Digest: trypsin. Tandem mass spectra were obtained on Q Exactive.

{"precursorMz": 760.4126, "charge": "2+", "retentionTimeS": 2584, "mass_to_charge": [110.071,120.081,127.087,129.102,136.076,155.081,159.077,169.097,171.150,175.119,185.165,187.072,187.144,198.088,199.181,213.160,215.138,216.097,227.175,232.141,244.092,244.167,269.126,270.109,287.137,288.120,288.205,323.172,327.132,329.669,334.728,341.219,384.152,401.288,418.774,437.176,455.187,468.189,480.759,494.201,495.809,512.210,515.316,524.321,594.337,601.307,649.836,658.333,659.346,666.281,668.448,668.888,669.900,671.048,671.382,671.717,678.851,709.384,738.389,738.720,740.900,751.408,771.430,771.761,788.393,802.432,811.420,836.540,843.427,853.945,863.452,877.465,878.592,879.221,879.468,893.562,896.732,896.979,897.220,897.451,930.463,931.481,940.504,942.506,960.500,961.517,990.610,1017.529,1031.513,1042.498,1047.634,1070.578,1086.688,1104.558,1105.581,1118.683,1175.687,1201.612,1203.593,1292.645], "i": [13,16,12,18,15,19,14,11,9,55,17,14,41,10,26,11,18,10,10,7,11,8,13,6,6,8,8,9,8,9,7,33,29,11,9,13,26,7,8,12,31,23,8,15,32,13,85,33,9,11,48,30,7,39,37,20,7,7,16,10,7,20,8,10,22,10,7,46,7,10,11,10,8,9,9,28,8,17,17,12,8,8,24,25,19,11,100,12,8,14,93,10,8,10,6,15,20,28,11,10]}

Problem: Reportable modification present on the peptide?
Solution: None to report.

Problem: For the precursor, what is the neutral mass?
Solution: By the relation M = (m/z − 1.00728) × 2, M is 1518.811 Da.

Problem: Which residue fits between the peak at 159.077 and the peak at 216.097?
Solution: Between the peaks lies a gap of 57.020, matching glycine (G), for which the residue mass is 57.021.

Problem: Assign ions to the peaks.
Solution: 175.12 y1+, 288.21 y2+, 401.29 y3+, 668.45 y6+, 836.54 y8+, 418.77 y8++, 893.56 y9+, 990.61 y10+, 495.81 y10++, 1047.63 y11+, 524.32 y11++, 1118.68 y12+, 1175.69 y13+, 159.08 b2+, 216.10 b3+, 198.09 b3-H2O+, 327.13 b4-H2O+, 384.15 b5-H2O+, 455.19 b6-H2O+, 512.21 b7-H2O+, 666.28 b9-H2O+, 751.41 prec-H2O++, 244.09 int(GEG), 270.11 int(TGE-H2O), 288.12 int(TGE), 323.17 int(PGPA)

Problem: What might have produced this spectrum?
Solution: {"GTGEGAGPGPAPAVLLR": "confident"}

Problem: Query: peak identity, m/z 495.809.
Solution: The peak at m/z 495.809 is assigned to y10++, which represents the last 10 residues (PGPAPAVLLR), charge 2+.

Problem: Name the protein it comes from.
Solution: Metal-dependent amidase/aminoacylase/carboxypeptidase (FRAAL4820, Q0RGC7), residues 62 to 78.